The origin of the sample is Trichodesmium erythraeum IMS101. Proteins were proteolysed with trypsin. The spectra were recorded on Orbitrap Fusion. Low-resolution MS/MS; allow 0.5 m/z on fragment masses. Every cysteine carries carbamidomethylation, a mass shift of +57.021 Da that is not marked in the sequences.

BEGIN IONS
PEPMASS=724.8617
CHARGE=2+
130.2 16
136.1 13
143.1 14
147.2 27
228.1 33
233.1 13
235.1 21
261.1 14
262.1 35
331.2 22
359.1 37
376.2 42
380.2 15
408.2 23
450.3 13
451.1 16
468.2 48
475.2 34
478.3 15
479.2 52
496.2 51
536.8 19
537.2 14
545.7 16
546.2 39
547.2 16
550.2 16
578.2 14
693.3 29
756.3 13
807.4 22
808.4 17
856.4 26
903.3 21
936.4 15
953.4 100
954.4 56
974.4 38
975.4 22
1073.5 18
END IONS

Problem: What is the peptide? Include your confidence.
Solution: STGIHPYFAVNDK
Confidence: very high

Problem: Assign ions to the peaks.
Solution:
- y8, 953.4
- y8 iso1, 954.4
- b5, 496.2
- a5 or y8-18^2, 468.2
- y3, 376.2
- y5, 546.2
- b9, 974.4
- b4, 359.1
- y2, 262.1
- y4, 475.2
- b3-18, 228.1
- y6, 693.3
- y1, 147.2
- y7, 856.4
- b9 iso1, 975.4
- a4, 331.2
- b8, 903.3
- b10, 1073.5
- y5 iso1, 547.2
- y9^2, 545.7
- y8-17, 936.4
- b5-18, 478.3
- Imm-Y, 136.1
- b7, 756.3

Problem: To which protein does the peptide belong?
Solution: Aldose 1-epimerase (Tery_3963, Q10XN6), residues 157 to 169.

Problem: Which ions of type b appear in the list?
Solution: b4, b5, b7, b8, b9 and b10.